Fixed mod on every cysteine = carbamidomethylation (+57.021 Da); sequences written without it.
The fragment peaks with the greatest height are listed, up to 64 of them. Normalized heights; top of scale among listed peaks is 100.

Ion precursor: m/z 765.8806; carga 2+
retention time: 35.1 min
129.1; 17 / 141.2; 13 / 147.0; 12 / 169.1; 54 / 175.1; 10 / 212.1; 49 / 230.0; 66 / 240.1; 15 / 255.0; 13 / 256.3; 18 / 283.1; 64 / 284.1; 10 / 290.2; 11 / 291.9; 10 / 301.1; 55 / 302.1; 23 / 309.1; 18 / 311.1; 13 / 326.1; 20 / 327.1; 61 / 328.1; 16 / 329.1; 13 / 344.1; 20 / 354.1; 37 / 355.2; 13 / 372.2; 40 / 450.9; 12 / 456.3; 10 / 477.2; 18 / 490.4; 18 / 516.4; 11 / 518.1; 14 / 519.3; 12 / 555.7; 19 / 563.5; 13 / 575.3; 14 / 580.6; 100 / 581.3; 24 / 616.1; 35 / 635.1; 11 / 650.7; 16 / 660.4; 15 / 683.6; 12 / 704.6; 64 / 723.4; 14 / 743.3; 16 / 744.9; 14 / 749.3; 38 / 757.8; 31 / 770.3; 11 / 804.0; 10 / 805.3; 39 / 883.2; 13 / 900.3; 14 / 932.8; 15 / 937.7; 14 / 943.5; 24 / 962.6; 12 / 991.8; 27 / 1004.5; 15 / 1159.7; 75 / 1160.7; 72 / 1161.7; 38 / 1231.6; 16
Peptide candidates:
* AASAAPAWTGQTAEAK | near certain
Chemical formula: C66H103N19O23; Calculated monoisotopic mass: 1529.7474 Da; Precursor mass error: -0.5 ppm; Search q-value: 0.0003; Protein: Alcohol dehydrogenase (adhA, Q49134); Protein positions: 2-17; Taxon: Methylorubrum extorquens; Residues whose order the peaks leave open: A1-S3, P6-W8, G10-A15
Interpreted peaks:
129.1; 17 = y1-H2O / 141.2; 13 = n/a / 147.0; 12 = y1 / 169.1; 54 = n/a / 175.1; 10 = n/a / 212.1; 49 = b3-H2O / 230.0; 66 = b3 / 240.1; 15 = n/a / 255.0; 13 = n/a / 256.3; 18 = n/a / 283.1; 64 = b4-H2O / 284.1; 10 = n/a / 290.2; 11 = n/a / 291.9; 10 = n/a / 301.1; 55 = b4 / 302.1; 23 = n/a / 309.1; 18 = n/a / 311.1; 13 = n/a / 326.1; 20 = n/a / 327.1; 61 = n/a / 328.1; 16 = n/a / 329.1; 13 = n/a / 344.1; 20 = a5 / 354.1; 37 = b5-H2O / 355.2; 13 = n/a / 372.2; 40 = b5 / 450.9; 12 = n/a / 456.3; 10 = n/a / 477.2; 18 = n/a / 490.4; 18 = n/a / 516.4; 11 = n/a / 518.1; 14 = n/a / 519.3; 12 = n/a / 555.7; 19 = n/a / 563.5; 13 = n/a / 575.3; 14 = n/a / 580.6; 100 = y11^2 / 581.3; 24 = n/a / 616.1; 35 = y12^2 / 635.1; 11 = n/a / 650.7; 16 = n/a / 660.4; 15 = n/a / 683.6; 12 = n/a / 704.6; 64 = y7 / 723.4; 14 = n/a / 743.3; 16 = n/a / 744.9; 14 = n/a / 749.3; 38 = n/a / 757.8; 31 = precursor-NH3^2 / 770.3; 11 = n/a / 804.0; 10 = n/a / 805.3; 39 = y8 / 883.2; 13 = n/a / 900.3; 14 = n/a / 932.8; 15 = n/a / 937.7; 14 = n/a / 943.5; 24 = n/a / 962.6; 12 = n/a / 991.8; 27 = n/a / 1004.5; 15 = n/a / 1159.7; 75 = y11 / 1160.7; 72 = n/a / 1161.7; 38 = n/a / 1231.6; 16 = n/a

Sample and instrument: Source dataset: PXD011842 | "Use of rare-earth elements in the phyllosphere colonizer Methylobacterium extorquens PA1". The origin of the sample is Methylorubrum extorquens PA1. The sample: strain: PA1; material: bacterial cells. Protease for the digest: trypsin. Setup: Orbitrap Fusion, HCD. Fragment masses are of low resolution, good to about 0.5 m/z.